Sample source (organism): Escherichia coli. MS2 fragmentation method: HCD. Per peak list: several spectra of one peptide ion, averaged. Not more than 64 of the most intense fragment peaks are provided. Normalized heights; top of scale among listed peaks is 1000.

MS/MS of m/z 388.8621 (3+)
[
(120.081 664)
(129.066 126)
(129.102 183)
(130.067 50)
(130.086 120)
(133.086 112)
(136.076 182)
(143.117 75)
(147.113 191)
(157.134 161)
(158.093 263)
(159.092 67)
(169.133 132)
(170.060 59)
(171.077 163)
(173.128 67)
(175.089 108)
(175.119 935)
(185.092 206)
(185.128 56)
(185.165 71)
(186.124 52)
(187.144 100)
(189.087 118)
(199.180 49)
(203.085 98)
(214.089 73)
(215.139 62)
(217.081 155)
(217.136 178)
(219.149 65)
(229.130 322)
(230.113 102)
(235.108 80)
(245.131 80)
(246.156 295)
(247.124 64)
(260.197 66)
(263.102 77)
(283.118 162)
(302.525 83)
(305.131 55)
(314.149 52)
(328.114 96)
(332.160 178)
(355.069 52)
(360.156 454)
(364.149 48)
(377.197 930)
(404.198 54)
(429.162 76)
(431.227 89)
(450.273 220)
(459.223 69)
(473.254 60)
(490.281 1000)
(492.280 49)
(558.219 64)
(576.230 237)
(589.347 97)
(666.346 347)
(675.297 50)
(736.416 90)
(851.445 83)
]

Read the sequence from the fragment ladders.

The uncharged mass of the precursor at m/z 388.8621 (3+) is 1163.564 Da.

We read the y series from the C-terminus, starting from water plus a proton (19.018):
y1 175.119: +156.101 = R
y2 246.156: +71.037 = A
y3 377.197: +131.041 = M
y4 490.281: +113.084 = L/I
y5 589.347: +99.066 = V
y6 736.416: +147.069 = F
y7 851.445: +115.029 = D
What remains between the final y ion and the whole peptide (MH+)? 313.13 = a gap, left open

Reading from the N-terminal end, the b series starts at a proton (1.007):
b2 217.081: +216.074 = a mass that would fit C + L/I, or D + T, or E + S
b4 429.162: +212.081 = a mass that would fit D + P
b5 576.230: +147.068 = F
b6 675.297: +99.067 = V

b 217.081 plus y 851.445 differs from the neutral mass plus two protons by 97.05 = P

These singly charged ions give only part of the sequence: (216.074 Da)PDFVLMAR. Any L could be I.

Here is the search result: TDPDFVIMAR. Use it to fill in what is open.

TD weighs 216.075, for the gap of 216.074.
The peptide's calculated mass is 1163.564 Da.

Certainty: confident, 99%
Assignments: 490.281 = y4, 175.119 = y1, 377.197 = y3, 120.081 = immonium F, 360.156 = internal-PDF, 229.130 = y2-NH3, 246.156 = y2, 158.093 = y1-NH3, 576.230 = b5, 217.136 = internal-IM-CO, 217.081 = b2, 189.087 = a2, 175.089 = internal-MA-CO, 203.085 = internal-MA, 589.347 = y5, 328.114 = internal-DPD, 736.416 = y6, 851.445 = y7, 245.131 = internal-IM, 235.108 = internal-DF-CO, 263.102 = internal-DF, 429.162 = b4, 459.223 = internal-PDFV, 558.219 = b5-H2O, 473.254 = y4-NH3, 675.297 = b6